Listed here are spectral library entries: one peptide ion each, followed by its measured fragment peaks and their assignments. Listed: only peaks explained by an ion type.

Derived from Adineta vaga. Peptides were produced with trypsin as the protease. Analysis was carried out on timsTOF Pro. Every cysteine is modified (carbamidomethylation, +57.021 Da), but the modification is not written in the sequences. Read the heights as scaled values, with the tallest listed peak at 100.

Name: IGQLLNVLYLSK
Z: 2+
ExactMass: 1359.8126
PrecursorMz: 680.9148
peak_list:
  949.5727: 100  # y8
  836.4906: 82  # y7
  1062.6512: 46  # y9
  510.2919: 44  # y4
  299.1713: 38  # b3
  623.3785: 33  # y5
  1172.7070: 33  # y10-H2O
  722.4441: 28  # y6
  1247.7382: 28  # y11
  327.2028: 15  # internal LNV
  234.1476: 10  # y2
  347.2297: 10  # y3
  277.1563: 9  # internal LY
  440.2876: 9  # internal LLNV
  412.2552: 8  # b4
  1014.6022: 8  # b9
Match confidence: 0.99

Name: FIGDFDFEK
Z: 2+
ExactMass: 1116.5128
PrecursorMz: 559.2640
peak_list:
  857.3695: 100  # y7
  685.3221: 21  # y5
  970.4493: 18  # y8
  423.2247: 13  # y3
  233.1650: 12  # a2
  435.1545: 7  # internal GDFD
  538.2473: 7  # y4
  800.3452: 6  # y6
  839.3502: 5  # y7-H2O
  258.1439: 3  # y2-H2O
  378.1306: 3  # internal DFD
  320.1220: 3  # internal GDF
  667.3073: 3  # y5-H2O
  410.1740: 2  # internal FDF
Match confidence: 0.99